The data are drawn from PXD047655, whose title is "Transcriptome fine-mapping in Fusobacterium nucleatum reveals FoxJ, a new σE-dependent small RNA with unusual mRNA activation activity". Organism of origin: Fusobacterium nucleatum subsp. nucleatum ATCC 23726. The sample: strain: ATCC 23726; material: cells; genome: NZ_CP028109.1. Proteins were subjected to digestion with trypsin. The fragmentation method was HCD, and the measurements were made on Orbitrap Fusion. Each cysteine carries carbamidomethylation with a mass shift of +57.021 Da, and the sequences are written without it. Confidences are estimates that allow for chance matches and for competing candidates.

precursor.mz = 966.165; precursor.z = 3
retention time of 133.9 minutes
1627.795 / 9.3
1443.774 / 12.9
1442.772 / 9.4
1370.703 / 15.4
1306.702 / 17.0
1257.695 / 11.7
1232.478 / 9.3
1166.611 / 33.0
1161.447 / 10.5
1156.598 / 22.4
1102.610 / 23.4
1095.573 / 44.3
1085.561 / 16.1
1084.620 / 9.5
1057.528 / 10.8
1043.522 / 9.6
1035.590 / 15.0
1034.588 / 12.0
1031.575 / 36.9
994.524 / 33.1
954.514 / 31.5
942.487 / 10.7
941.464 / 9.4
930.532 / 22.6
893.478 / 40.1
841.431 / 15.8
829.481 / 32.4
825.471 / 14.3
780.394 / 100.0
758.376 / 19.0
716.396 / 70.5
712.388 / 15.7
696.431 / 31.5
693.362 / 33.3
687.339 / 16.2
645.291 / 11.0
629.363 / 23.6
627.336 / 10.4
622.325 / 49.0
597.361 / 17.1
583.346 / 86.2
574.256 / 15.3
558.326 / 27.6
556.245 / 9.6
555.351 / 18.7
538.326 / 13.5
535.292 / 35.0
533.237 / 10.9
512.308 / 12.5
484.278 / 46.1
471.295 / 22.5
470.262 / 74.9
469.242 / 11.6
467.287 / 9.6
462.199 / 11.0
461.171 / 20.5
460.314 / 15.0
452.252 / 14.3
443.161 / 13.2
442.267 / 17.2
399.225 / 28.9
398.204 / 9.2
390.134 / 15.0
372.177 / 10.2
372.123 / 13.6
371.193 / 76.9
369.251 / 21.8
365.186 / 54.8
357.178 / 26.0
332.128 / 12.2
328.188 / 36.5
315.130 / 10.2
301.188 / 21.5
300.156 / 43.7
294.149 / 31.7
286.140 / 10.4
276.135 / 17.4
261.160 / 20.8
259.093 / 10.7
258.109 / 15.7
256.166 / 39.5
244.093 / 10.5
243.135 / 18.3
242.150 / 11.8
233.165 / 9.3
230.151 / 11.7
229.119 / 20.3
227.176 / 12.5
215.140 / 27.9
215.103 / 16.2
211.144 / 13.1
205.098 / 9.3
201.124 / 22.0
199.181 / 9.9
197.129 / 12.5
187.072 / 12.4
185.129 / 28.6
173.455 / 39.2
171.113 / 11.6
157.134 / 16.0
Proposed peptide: VDIAALIEEMAIADAGFATTISASGLAM(ox)K
Conf.: confident, 99%
Could also be: none found
Modifications: oxidation on M28; Explained intensity: 67%; Backbone bonds with an ion: 22 of 28; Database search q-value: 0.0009; Protein: Acyl-CoA dehydrogenase, C-terminal domain protein (acdA, D5REL3); Residues: 67-95; Order taken from the database: V1-D2, A13-A15, G16-F17, G25-L26, M28-K29
Annotated peaks: 294.149 [y2], 365.186 [y3], 535.292 [y5], 622.325 [y6], 693.362 [y7], 780.394 [y8], 893.478 [y9], 994.524 [y10], 1095.573 [y11], 1166.611 [y12], 1370.703 [y14], 1627.795 [y17], 215.103 [b2], 328.188 [b3], 399.225 [b4], 470.262 [b5], 583.346 [b6], 696.431 [b7], 825.471 [b8], 954.514 [b9], 1085.561 [b10], 1156.598 [b11], 230.151 [y2-CH4SO], 301.188 [y3-CH4SO], 471.295 [y5-CH4SO], 558.326 [y6-CH4SO], 629.363 [y7-CH4SO], 716.396 [y8-CH4SO], 829.481 [y9-CH4SO], 930.532 [y10-CH4SO], 1031.575 [y11-CH4SO], 1102.610 [y12-CH4SO], 1306.702 [y14-CH4SO], 452.252 [b5-H2O], 442.267 [a5], 555.351 [a6], 242.150 [int GLA], 244.093 [int DAG], 256.166 [int IAA], 258.109 [int ADA], 276.135 [int AGF], 300.156 [int DIA], 315.130 [int ADAG], 332.128 [int EMA], 369.251 [int IAAL], 371.193 [int DIAA], 372.123 [int EEM-H2O], 372.177 [int IEE], 390.134 [int EEM], 461.171 [int EEMA]